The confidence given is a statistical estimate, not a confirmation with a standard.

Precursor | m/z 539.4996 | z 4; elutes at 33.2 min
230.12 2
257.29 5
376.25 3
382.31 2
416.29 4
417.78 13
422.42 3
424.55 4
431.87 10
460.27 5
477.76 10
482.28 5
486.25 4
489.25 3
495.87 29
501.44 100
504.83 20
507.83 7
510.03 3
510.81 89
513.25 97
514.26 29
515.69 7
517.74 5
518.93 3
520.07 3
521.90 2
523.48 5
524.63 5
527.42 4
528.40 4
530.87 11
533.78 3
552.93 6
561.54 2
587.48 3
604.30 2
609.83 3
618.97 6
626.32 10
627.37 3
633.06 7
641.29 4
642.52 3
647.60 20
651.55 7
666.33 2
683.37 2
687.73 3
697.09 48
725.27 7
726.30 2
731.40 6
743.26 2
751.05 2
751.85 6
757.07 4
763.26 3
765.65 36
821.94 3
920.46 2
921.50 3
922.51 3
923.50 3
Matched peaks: 513.25 = y_5, 510.81 = b_11+++, 697.09 = b_10++, 765.65 = b_11++, 514.26 = y_5 iso1, 647.60 = y_12++, 477.76 = y_13+++, 431.87 = b_5++ or y_12+++, 626.32 = y_6, 725.27 = b_4, 416.29 = y_4, 763.26 = y_7, 627.37 = y_6 iso1, 726.30 = b_4 iso1
Proposed peptides:
1. [TMT6plex]-GYC[Carbamidomethyl]DHGGQC[Carbamidomethyl]QHLPSGPR - secure, 99%
Modifications: a TMT 6/10/11-plex tag on the N-terminus, carbamidomethylation on C3 and carbamidomethylation on C9 | Molecular formula: C86[13C]4H136N29[15N]O28S2 | Precursor error: +0.3 ppm | Intensity explained: 51% | Protein match: Mucin-4 (MUC4, Q99102) | Protein positions: 5327-5343 | Taxon: Homo sapiens | Order not fixed by the main ion series: G1-D4, G6-Q10, S14-R17

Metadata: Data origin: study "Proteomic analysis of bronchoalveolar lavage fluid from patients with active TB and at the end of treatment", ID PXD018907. Biological source: Homo sapiens. BALF supernatant filtered, concentrated, albumin/IgG depleted, acetone precipitated, FASP trypsin digestion, TMT 10-plex labelling, pooled, C18 StageTip high-pH fractionation (10 fractions); nanoLC C18, Orbitrap Fusion Lumos, positive DDA SPS-MS3. Sample conditions: material: bronchoalveolar lavage fluid supernatant; mixed groups: active TB pretreatment and end of treatment in one TMT set; extract: albumin and IgG depleted, C18 StageTip fractionated peptides; fraction: fraction 3. The proteins underwent trypsin digestion. MS instrument: Orbitrap Fusion Lumos | fragmentation: CID. Expect fragment mass errors of up to 0.5 m/z.